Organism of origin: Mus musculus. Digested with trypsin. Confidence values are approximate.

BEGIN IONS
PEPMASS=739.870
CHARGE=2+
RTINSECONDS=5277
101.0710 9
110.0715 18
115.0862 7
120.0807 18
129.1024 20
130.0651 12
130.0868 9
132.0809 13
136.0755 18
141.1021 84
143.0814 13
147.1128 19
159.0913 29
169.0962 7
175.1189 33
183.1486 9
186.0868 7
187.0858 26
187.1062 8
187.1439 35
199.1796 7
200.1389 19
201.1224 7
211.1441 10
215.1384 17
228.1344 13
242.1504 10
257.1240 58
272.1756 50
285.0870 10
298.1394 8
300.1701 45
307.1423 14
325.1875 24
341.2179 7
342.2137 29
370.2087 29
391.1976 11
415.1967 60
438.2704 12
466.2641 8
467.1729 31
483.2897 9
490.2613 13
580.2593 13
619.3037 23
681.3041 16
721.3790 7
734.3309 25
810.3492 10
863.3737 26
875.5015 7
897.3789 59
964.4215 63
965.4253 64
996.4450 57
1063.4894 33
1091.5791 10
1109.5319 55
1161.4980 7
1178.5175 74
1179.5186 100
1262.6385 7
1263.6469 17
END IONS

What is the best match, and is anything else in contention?
AANILVSETLC(+57.02)C(+57.02)K (confidence 99%)

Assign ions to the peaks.
147.11,y1
307.14,y2
467.17,y3
580.26,y4
681.30,y5
810.35,y6
897.38,y7
996.45,y8
1109.53,y9
143.08,b2
257.12,b3
370.21,b4
483.29,b5
129.10,y1-H2O
130.09,y1-NH3
466.26,b5-NH3
115.09,a2
342.21,a4
341.22,int(NIL)
Further peaks fit a co-eluting peptide: LWDVTEDEVSER/2 at m/z 739.34, with y1 175.12, b2 300.17, b3 415.20, y4 490.26, y5 619.30, y6 734.33, y7 863.37, y8 964.42, y9 1063.49, y10 1178.52